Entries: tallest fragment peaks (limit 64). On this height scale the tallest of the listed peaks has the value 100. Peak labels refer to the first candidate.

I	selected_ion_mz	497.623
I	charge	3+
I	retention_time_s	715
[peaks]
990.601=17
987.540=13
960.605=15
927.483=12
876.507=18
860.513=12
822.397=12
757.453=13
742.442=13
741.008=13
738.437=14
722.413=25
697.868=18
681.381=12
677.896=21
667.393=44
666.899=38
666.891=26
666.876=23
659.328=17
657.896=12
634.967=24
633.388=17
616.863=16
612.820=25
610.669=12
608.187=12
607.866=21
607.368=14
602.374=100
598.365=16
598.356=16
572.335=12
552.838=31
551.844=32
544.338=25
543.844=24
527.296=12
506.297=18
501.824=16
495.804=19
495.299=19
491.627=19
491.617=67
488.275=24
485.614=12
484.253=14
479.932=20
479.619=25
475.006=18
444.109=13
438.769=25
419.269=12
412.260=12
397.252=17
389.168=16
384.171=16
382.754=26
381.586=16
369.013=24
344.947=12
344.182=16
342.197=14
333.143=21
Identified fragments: internal ETI (344.182) | b4+ (389.168) | y8++ (438.769) | prec-H2O+++ (491.617) | y9++ (495.299) | y9++ isotope (495.804) | y10++ (551.844) | y11++ (602.374) | y6+ (633.388) | y12-H2O++ (657.896) | y12++ (666.891) | y8+ (876.507) | b9-H2O+ (927.483)
Proposed sequence: GTETIIDKSKAVKT
Estimated confidence: highly likely, 90%
Elemental formula: C64H115N17O23
Backbone bonds with an ion: 6 of 13
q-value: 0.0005
Protein: Hydroxymethylglutaryl-CoA synthase, mitochondrial (Hmgcs2, P54869)
Protein positions: 130-143
Organism: Mus musculus
Stretches of unproven order: G1-T2, D7-K8, S9-T14

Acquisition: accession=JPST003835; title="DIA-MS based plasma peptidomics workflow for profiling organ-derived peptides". Organism: Mus musculus. Sample details: material: liver; extract: endogenous peptide extract. The samples were not digested with a protease. Spectra were acquired on timsTOF HT.